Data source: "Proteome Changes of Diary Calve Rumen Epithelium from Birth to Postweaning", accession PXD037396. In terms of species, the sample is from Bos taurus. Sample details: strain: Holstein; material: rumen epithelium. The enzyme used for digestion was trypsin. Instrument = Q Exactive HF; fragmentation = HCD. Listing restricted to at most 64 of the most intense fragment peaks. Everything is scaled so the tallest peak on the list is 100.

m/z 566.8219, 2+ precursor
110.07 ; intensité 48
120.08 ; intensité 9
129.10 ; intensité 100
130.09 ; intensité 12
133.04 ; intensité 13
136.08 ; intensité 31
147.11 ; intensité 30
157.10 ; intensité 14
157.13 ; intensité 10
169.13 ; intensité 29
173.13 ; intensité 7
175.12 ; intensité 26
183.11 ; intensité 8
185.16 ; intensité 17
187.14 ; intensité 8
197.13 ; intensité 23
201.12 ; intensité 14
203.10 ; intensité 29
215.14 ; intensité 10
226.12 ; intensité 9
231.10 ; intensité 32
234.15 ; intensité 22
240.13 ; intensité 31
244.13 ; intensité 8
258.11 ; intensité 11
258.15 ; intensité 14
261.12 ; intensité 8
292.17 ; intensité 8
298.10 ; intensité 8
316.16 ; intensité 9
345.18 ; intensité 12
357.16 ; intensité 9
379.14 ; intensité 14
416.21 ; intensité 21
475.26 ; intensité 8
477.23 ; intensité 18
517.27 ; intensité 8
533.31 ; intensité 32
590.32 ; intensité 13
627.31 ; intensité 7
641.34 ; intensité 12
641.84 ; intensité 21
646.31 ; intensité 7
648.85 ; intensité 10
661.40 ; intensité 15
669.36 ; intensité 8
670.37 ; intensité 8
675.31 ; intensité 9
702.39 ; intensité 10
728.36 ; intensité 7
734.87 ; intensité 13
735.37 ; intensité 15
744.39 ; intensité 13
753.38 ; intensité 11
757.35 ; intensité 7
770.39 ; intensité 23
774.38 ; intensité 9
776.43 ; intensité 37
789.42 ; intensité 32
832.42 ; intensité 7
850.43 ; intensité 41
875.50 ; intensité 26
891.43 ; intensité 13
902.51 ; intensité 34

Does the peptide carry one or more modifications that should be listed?
No, nothing to report.

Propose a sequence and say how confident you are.
GSLVDKPFAAK
Match probability: 0.99

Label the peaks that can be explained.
{"120.08": "immonium F", "129.10": "y1-H2O", "130.09": "y1-NH3", "147.11": "y1", "201.12": "y2-NH3", "240.13": "b3-H2O", "258.15": "b3", "533.31": "y5", "661.40": "y6", "776.43": "y7", "875.50": "y8"}
Apparently also in the isolation window: TELSNLQTAR [z=2] - y1 175.12, b2 231.10, y4 475.26, y6 702.39, y7 789.42, y8 902.51